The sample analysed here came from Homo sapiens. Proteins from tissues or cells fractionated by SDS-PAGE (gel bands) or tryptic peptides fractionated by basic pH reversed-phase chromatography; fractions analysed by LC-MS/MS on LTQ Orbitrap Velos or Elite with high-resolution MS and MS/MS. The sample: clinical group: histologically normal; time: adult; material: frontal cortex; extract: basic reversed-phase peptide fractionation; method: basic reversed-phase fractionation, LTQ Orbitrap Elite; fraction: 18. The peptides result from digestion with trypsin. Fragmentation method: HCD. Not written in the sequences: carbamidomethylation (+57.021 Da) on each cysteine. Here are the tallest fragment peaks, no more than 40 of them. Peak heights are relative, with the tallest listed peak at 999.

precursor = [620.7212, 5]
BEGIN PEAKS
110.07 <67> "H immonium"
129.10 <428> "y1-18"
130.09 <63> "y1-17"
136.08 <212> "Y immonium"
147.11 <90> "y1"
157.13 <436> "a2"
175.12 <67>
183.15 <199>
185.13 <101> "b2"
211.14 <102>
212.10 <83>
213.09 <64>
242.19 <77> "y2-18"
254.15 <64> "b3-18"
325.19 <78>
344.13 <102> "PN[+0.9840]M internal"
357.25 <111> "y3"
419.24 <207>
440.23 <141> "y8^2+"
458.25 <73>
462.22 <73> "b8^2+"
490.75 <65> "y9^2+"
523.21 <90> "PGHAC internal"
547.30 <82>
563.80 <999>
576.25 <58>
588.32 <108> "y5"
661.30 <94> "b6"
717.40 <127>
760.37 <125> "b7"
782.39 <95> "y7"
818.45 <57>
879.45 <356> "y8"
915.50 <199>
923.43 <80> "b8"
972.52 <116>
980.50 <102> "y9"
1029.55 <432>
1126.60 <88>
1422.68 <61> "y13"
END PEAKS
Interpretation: ALSDHHVYLEGTLLKPN[+0.9840]MVTPGHACPIK
Probability correct: 85%
Other contenders: something unlisted, 15%
PTMs: deamidation on N17
Elemental formula: C138H219N37O40S2
Residues whose order the peaks leave open: A1-L2, S3-H6, L9-K15, P16-V19, G22-H23, A24-C25, P26-I27